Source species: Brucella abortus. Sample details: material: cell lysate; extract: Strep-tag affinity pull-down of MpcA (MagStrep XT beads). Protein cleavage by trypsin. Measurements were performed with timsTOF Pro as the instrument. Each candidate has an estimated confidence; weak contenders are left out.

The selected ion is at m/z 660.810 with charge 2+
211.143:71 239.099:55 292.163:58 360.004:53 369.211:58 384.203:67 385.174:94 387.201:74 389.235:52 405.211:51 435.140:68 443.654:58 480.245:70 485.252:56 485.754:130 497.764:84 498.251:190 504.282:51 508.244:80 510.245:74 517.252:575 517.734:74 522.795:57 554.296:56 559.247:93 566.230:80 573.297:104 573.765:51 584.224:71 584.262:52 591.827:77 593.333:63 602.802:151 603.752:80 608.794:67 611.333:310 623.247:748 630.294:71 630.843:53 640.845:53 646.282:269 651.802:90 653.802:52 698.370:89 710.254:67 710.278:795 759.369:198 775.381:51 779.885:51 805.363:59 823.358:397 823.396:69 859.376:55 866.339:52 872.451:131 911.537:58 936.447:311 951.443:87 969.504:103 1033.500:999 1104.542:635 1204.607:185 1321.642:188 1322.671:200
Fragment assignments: internal PL at 211.143, b4+ at 385.174, y3-CH4SO+ at 387.201, b5-H2O+ at 480.245, y9-CH4SO++ at 485.252, b5+ at 498.251, y9-H2O++ at 508.244, y9++ at 517.252, y5-CH4SO+ at 559.247, y4+ at 566.230, b6-H2O+ at 593.333, b6+ at 611.333, y5+ at 623.247, y6-CH4SO+ at 646.282, p-H2O++ at 651.802, b7+ at 698.370, y6+ at 710.278, y7-CH4SO+ at 759.369, y7-H2O+ at 805.363, y7+ at 823.358, y8-CH4SO+ at 872.451, y8+ at 936.447, y9-CH4SO+ at 969.504, y9+ at 1033.500, y10+ at 1104.542
Proposed peptide: TDAPLLSGDEM(ox)R - secure
Chemical formula: C53H89N15O22S
Monoisotopic mass: 1319.6027 Da
Cleavages seen: 7 of 11
Protein's organism: Brucella abortus
Observed mass: 1319.605 Da
Residues the ladder does not order: T1-D2, D9-R12